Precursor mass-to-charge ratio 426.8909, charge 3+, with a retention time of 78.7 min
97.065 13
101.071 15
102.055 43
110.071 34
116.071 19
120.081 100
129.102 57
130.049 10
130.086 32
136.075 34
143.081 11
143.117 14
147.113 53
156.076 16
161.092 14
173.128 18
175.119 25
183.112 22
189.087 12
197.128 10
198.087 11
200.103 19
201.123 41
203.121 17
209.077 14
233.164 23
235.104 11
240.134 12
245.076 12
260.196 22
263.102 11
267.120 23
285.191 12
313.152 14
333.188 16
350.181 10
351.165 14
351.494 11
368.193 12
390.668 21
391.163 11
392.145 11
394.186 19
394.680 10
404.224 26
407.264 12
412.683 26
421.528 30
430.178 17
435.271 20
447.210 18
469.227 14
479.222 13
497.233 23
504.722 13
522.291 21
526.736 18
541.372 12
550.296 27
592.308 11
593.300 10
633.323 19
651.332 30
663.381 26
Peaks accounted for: y1 at 147.11, y2 at 260.20, y3 at 407.26, y4 at 522.29, y5 at 651.33, y1-H2O at 129.10, y1-NH3 at 130.09, y5-H2O at 633.32, b2-H2O at 240.13, b3-H2O at 368.19, b4-H2O at 497.23, a1 at 102.06, int EDF at 392.15, immonium Q at 101.07, immonium F at 120.08
Top candidate: EKQELEDFLK - almost certain
Modified residues: none | Molecular formula: C57H91N13O20 | Calculated mass: 1277.6503 Da | Matched intensity: 35% | Backbone bonds with an ion: 5 of 9 | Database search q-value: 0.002 | Protein match: Rab GTPase-binding effector protein 1 (Rabep1, O35551) | Residues: 577-586 | Measured neutral mass: 1277.651 Da | Residues the ladder does not order: E1-L5

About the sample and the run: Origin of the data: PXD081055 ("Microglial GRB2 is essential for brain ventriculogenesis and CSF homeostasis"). Organism(s): Mus musculus. The proteins were cleaved with trypsin. The instrument in this experiment was Q Exactive Plus; ions were fragmented by HCD.